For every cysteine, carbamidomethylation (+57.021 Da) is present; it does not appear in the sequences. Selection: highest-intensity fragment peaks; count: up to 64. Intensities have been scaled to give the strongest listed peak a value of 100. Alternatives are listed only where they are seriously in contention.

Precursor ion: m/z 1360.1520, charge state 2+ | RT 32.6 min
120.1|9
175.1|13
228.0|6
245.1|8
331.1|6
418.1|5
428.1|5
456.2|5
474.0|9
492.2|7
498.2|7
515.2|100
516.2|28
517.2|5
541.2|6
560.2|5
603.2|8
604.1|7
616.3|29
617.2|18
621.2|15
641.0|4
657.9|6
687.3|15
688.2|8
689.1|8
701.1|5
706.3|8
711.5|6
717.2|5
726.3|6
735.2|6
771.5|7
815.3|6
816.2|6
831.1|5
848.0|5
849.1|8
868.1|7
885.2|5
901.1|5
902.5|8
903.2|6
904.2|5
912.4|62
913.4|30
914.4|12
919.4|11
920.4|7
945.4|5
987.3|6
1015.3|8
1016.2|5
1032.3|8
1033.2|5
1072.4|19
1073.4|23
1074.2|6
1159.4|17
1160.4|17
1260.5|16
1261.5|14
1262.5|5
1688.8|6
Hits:
1. FNDDEINALSQLVTSCPQATPSGVR	99%
Modifications: only the fixed ones; Chemical formula: C114H183N33O42S; Monoisotopic mass: 2718.2919 Da; Share of listed intensity explained: 65%; Bonds covered: 14 of 24; Observed mass: 2718.289 Da; Residues the ladder does not order: F1-E5, I6-A8, S10-V13, G23-V24
Assignments: y_1 (175.1); b_2-17 (245.1); y_3 (331.1); y_4 (418.1); b_4-18 (474.0); y_5-17 (498.2); y_5 (515.2); y_5 isotope (516.2); b_5-18 (603.2); y_6 (616.3); b_5 (621.2); y_7 (687.3); y_7 isotope (688.2); a_6 (706.3); b_6-17 (717.2); y_8 (815.3); y_9 (912.4); y_9 isotope (913.4); b_8 (919.4); b_8 isotope (920.4); b_9-17 (1015.3); b_9-17 isotope (1016.2); b_9 (1032.3); b_9 isotope (1033.2); y_10 (1072.4); y_11 (1159.4); y_12 (1260.5); y_12 isotope (1261.5)

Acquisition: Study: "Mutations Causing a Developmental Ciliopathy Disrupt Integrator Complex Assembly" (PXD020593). Organisms in this study: Drosophila melanogaster and Homo sapiens. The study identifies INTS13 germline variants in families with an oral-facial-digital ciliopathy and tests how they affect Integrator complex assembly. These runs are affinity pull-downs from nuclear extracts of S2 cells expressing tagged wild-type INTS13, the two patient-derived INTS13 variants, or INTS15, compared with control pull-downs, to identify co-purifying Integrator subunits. The peptides result from digestion with trypsin. The mass spectrometer used for acquisition was Orbitrap Fusion. Low-resolution MS/MS; allow 0.5 m/z on fragment masses.